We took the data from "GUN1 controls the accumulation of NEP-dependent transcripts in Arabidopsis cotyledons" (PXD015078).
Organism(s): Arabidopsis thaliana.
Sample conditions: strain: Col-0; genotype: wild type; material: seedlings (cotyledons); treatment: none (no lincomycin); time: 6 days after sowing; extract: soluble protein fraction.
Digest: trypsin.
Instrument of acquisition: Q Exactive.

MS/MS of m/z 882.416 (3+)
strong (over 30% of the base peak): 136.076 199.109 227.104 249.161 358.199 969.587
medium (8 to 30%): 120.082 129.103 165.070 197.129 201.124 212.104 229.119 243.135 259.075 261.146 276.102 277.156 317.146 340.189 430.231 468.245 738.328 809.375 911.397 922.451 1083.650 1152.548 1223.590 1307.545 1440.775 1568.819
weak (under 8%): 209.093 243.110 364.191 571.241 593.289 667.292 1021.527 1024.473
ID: YLSTQLFQSIREEC(+57.02)EQM(+15.99)QPEL (probable)
Chemical formula: C113H177N29O40S2; Theoretical neutral mass: 2644.2149 Da; Protein's organism: Arabidopsis thaliana; Order taken from the database: Y1-L2, T4-Q18, E20-L21
What each peak is:
120.082 Imm-F
136.076 Imm-Y
199.109 PE-28 internal
201.124 LS internal
209.093 PE-18 internal
227.104 PE internal
243.135 y2-18
249.161 a2
261.146 y2
276.102 QM(+15.99) internal
277.156 b2
317.146 STQ internal
340.189 y3-18
358.199 y3
364.191 b3
430.231 LSTQ internal
468.245 y4-18